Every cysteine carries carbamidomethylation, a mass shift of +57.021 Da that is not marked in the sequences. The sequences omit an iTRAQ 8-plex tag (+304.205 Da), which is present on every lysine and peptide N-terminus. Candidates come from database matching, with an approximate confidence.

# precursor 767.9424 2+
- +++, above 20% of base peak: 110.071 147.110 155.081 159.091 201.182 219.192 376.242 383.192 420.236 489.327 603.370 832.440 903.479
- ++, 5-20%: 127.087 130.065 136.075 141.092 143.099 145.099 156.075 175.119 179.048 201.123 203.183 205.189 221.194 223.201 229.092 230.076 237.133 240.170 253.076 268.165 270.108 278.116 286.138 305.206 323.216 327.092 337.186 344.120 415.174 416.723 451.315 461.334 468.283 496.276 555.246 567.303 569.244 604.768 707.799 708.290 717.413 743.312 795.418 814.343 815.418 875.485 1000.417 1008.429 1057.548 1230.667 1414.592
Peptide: DFVEAAFK (probable)
Modified residues: only the fixed ones | Monoisotopic mass: 1533.8653 Da | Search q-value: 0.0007 | Protein match: GDP-mannose 4,6-dehydratase (C7M84_015328, A0A3R7M410) | Protein positions: 261-268 | Taxon: Penaeus vannamei | Precursor neutral mass: 1533.870 Da | Order not fixed by the main ion series: V3-E4, A5-F7
Peak assignments: [(420.236, "b1"), (451.315, "y1"), (567.303, "b2"), (795.418, "b4")]

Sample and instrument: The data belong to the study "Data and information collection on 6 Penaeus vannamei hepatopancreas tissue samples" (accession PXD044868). Sample origin: Penaeus vannamei. Conditions of this sample: material: hepatopancreas; treatment: white spot syndrome virus infection; time: 12 h post infection. Digestion protease: trypsin. Mass spectrometer: Q Exactive HF.